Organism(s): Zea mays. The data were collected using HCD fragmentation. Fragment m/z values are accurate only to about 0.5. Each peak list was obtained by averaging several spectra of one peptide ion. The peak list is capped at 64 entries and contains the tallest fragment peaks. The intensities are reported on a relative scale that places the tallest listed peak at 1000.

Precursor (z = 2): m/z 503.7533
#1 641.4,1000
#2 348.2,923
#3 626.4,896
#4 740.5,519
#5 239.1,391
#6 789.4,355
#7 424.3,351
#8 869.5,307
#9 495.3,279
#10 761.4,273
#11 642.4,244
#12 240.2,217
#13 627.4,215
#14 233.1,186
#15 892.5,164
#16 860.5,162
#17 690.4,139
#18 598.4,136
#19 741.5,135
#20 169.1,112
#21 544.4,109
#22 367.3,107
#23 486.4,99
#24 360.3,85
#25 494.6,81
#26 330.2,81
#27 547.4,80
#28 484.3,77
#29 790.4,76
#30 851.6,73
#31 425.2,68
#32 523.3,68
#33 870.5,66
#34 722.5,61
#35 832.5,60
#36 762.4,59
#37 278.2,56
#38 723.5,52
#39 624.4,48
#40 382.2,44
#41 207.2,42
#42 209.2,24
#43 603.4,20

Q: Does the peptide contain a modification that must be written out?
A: Nope.

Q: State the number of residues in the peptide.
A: 8 amino acid residues.

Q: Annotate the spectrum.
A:
y5 641.4
b3-H2O 348.2
b5 626.4
y6 740.5
a2 239.1
b6 789.4
y7 869.5
a6 761.4
y5 13C 642.4
b5 13C 627.4
b7 860.5
a5 598.4
y6 13C 741.5
y4 544.4
b6 13C 790.4
y7-H2O 851.6
y7 13C 870.5
y6-H2O 722.5
a7 832.5
y5-NH3 624.4

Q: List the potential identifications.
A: HEVPYYAK (high)

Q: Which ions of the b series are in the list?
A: b5, b6 and b7.

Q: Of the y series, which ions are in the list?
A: y4, y5, y6 and y7.